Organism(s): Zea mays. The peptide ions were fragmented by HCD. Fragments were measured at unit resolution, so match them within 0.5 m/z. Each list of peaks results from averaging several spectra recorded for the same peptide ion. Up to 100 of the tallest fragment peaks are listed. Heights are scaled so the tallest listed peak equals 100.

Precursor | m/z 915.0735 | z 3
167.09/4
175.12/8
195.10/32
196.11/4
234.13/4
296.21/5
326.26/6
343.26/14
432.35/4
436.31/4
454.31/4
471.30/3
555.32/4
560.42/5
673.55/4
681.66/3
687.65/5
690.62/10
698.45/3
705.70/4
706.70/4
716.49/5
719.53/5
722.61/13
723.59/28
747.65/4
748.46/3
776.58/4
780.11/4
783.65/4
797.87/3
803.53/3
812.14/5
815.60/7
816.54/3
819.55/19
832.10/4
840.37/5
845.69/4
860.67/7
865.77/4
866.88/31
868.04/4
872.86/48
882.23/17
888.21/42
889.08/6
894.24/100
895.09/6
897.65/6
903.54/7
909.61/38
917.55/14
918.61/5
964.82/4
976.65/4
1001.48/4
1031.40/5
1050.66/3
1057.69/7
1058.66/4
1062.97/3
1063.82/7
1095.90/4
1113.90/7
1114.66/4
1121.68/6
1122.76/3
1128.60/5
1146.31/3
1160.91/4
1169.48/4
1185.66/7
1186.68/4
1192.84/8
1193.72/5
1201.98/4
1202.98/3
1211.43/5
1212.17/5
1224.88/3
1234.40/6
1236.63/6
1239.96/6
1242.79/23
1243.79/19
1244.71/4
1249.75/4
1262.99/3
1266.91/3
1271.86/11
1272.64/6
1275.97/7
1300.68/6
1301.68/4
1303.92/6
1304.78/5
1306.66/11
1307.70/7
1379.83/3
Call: HGTGTTGGM(ox)GQLGEHGGAGM(ox)GGGQFQPAR
Assignment confidence: secure
Other candidates: none
Mods: oxidation on M9 and oxidation on M20
Calculated mass: 2742.1987 Da
Order not shown by the fragments: H1-G2, G4-T6, G7-Q11, G13-E14, G16-G19, G21-F25, P27-A28
Marked peaks: 195.10 = b2; 917.55 = y9; 343.26 = y3; 722.61 = y15++; 1306.66 = y14; 175.12 = y1; 815.60 = y17++; 1307.70 = y14 M+1; 1300.68 = b14; 918.61 = y9 M+1; 296.21 = b3; 840.37 = b19++; 1301.68 = b14 M+1; 1001.48 = b11; 167.09 = a2; 555.32 = b6; 471.30 = y4